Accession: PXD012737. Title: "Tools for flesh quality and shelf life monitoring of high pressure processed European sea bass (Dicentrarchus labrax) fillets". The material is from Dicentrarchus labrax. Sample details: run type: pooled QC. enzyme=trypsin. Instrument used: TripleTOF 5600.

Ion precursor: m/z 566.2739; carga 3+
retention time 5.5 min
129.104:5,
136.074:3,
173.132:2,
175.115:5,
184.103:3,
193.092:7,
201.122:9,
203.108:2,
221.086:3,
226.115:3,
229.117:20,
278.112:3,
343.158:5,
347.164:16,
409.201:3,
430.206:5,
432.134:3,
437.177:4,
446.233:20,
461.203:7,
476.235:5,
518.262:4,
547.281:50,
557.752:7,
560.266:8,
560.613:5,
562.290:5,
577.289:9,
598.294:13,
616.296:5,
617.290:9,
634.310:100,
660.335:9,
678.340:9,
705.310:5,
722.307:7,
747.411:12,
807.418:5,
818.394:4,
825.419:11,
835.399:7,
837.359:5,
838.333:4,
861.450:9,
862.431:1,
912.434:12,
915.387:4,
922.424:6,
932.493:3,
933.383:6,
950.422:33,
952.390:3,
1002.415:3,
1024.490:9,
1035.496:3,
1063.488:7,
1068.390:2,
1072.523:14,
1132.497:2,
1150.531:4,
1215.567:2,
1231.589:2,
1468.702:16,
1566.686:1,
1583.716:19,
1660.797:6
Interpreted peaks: {"136.074": "immonium Y", "175.115": "y1", "201.122": "a2", "229.117": "b2", "278.112": "internal-YN", "343.158": "b3", "347.164": "y3", "432.134": "internal-DNSD", "446.233": "y4", "547.281": "y5", "560.266": "parent-H2O+++", "616.296": "y6-H2O", "617.290": "y6-NH3", "634.310": "y6", "747.411": "y7", "861.450": "y8", "922.424": "a8", "933.383": "b8-NH3", "950.422": "b8", "1024.490": "y9", "1063.488": "b9", "1150.531": "b10", "1468.702": "y13", "1566.686": "y14-NH3", "1583.716": "y14"}
Best match: LDNSDKYNISTVGDR, probability 0.99
Modified residues: none
Formula: C70H113N21O28
Precursor mass error: -3.8 ppm
Bonds covered: 11 of 14
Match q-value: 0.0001
Protein's organism: Dicentrarchus labrax
Neutral mass: 1695.800 Da
Residues the ladder does not order: S4-K6, G13-D14